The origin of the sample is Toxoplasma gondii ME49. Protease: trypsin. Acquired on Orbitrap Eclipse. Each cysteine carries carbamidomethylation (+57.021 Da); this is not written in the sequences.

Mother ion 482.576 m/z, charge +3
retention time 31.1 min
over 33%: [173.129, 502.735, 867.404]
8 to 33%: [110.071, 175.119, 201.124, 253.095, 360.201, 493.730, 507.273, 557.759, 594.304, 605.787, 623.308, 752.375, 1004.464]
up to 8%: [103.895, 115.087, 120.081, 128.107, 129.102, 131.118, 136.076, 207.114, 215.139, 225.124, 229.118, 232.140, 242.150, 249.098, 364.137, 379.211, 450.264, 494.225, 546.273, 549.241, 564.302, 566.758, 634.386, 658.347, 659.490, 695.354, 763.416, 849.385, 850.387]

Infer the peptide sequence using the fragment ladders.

Neutral mass 1444.706 Da (precursor m/z 482.576, 3+).

y-ion series, C-terminus onward, starting at 19.018 (water plus a proton):
y1 175.119: +156.101 = R
y2 232.140: +57.021 = G
y3 360.201: +128.061 = Q
y4 507.273: +147.072 = F
y5 594.304: +87.031 = S
y6 695.354: +101.050 = T
y7 752.375: +57.021 = G
y8 867.404: +115.029 = D
y9 1004.464: +137.060 = H
Going from the last y ion to the whole peptide (MH+): 441.25 = an unassigned stretch

Together the steps give (441.25 Da)HDGTSFQGR, with each open stretch written as its mass.

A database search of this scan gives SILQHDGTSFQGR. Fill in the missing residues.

441.25 Da is SILQ, whose residues add up to 441.259.
Calculated mass 1444.706 Da; observed 1444.706 Da.

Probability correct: 0.99
Labelled peaks:
* 175.119 = y1+
* 232.140 = y2+
* 360.201 = y3+
* 507.273 = y4+
* 594.304 = y5+
* 695.354 = y6+
* 752.375 = y7+
* 867.404 = y8+
* 1004.464 = y9+
* 502.735 = y9++
* 566.758 = y10++
* 623.308 = y11++
* 201.124 = b2+
* 849.385 = y8-H2O+
* 850.387 = y8-NH3+
* 493.730 = y9-H2O++
* 494.225 = y9-NH3++
* 557.759 = y10-H2O++
* 173.129 = a2+
* 242.150 = internal LQ
* 253.095 = internal HD
* 379.211 = internal LQH
* 110.071 = immonium H
* 120.081 = immonium F